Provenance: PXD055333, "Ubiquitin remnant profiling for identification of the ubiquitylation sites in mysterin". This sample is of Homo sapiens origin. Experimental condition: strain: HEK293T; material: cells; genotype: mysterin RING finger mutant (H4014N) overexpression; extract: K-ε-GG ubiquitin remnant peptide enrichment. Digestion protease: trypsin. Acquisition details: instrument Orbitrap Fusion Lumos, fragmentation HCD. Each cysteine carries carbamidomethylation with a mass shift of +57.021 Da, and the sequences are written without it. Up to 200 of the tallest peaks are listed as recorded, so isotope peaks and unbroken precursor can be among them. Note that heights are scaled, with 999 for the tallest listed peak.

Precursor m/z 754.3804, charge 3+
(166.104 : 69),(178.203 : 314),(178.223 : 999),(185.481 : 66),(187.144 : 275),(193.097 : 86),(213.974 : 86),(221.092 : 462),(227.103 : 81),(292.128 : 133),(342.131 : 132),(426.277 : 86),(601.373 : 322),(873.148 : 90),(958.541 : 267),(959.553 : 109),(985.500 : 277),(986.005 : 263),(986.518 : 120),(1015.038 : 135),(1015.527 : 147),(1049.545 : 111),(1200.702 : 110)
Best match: YGAPEDWELK[GG]TQQPLMLK 90%
Modifications: a diglycine remnant of ubiquitin on K10 | Molecular formula: C102H157N25O31S | Monoisotopic mass: 2260.1198 Da | Precursor mass error: -0.2 ppm | Backbone bonds with an ion: 5 of 17 | Protein: Tubulin-specific chaperone E (TBCE, Q15813) | Precursor neutral mass: 2260.119 Da | Residues the ladder does not order: P4-K10, T11-Q13, P14-K18
Annotation: 221.092 b_2, 601.373 y_5, 985.500 y_15^2+, 958.541 y_8, 986.005 y_15^2+ 13C, 292.128 b_3, 342.131 internal-PED, 1049.545 y_17^2+, 193.097 a_2